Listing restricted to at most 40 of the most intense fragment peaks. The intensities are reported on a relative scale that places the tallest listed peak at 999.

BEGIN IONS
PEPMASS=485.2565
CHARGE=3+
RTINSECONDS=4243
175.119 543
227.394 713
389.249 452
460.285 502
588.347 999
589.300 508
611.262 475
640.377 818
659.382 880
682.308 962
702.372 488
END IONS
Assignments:
175.12 → y1
389.25 → y3
460.29 → y4
588.35 → y5
611.26 → b6
659.38 → y6
682.31 → b7
Assignment: MGDHAVAIAQATIR
Confidence: 0.99
Mods: none; Formula: C61H104N20O19S; Matched intensity: 66%; Bonds covered: 7 of 13; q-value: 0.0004; Protein: Phosphate-specific transport system accessory protein PhoU (SPD_1227, A0A0H2ZMB2); Organism: Streptococcus pneumoniae; Neutral mass: 1452.748 Da

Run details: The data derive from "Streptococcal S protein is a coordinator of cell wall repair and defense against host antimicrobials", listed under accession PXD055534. This sample is of Streptococcus pneumoniae D39 origin. The study examines how the conserved streptococcal S protein (Ess) coordinates cell wall repair and modification in Streptococcus pneumoniae. Proteins interacting with the S protein were identified by GFP-Trap pull-down of a GFP-Ess fusion strain compared with a strain expressing GFP alone as a negative control, followed by LC-MS/MS. Sample details: strain: D39; material: cell lysate; medium: C+Y medium; time: exponential phase (OD600 0.2); extract: GFP-Trap pull-down. Digest: trypsin. The experiment used Orbitrap Exploris 480 as its mass spectrometer.